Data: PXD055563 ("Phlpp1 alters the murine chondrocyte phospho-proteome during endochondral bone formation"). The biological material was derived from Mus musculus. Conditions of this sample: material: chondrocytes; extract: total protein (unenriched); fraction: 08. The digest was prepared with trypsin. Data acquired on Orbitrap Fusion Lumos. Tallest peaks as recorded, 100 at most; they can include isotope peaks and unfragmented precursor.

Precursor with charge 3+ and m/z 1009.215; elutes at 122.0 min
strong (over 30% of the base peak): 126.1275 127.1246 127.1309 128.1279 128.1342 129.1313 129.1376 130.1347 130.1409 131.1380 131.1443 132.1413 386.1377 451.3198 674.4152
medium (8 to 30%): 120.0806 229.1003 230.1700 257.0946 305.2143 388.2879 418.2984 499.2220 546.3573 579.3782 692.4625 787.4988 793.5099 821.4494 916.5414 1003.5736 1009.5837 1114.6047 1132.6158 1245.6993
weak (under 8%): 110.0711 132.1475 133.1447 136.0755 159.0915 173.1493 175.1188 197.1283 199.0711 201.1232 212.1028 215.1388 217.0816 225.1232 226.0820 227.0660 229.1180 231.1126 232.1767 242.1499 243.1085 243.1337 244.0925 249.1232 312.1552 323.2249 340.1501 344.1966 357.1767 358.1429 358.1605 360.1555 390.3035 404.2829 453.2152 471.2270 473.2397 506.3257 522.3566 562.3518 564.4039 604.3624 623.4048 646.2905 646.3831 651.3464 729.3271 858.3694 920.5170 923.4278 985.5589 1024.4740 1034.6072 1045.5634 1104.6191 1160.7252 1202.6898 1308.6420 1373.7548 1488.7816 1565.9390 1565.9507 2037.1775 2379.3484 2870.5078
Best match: [+304.2071]-IQQLESELQDLEMENQTLQK[+304.2071]
Chance of being right: 90%
Other candidates: nothing close
Modified residues: a TMTpro tag on the N-terminus and a TMTpro tag on K20 | Theoretical neutral mass: 3024.5935 Da | Matched intensity: 76% | Bond coverage: 14 of 19 | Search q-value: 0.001 | Source protein: Girdin (Ccdc88a, Q5SNZ0) | Position in protein: 779-798 | Taxon: Mus musculus | Neutral mass: 3024.623 Da | Residues the ladder does not order: L11-Q16
Peak assignments:
- reporter, 126.1275
- reporter, 127.1246
- reporter, 127.1309
- reporter, 128.1279
- reporter, 128.1342
- reporter, 129.1313
- reporter, 129.1376
- reporter, 130.1347
- reporter, 130.1409
- reporter, 131.1380
- reporter, 131.1443
- reporter, 132.1413
- reporter, 132.1475
- reporter, 133.1447
- int TL-H2O, 197.1283
- int ES-H2O, 199.0711
- int DL-CO, 201.1232
- int TL, 215.1388
- int ES, 217.0816
- int LE-H2O, 225.1232
- int DL, 229.1180
- int QL, 242.1499
- int NQ, 243.1085
- int LE, 243.1337
- int QD, 244.0925
- whole tag, 305.2143
- int DLE-H2O, 340.1501
- int LQD, 357.1767
- int DLE, 358.1605
- a1, 390.3035
- b1, 418.2984
- y1, 451.3198
- b2, 546.3573
- y2-NH3, 562.3518
- y2, 579.3782
- b3, 674.4152
- y3, 692.4625
- b4, 787.4988
- y4, 793.5099
- b5, 916.5414
- b6-H2O, 985.5589
- b6, 1003.5736
- a7, 1104.6191
- b7-H2O, 1114.6047
- b7, 1132.6158
- b8, 1245.6993
- b9, 1373.7548
- b10, 1488.7816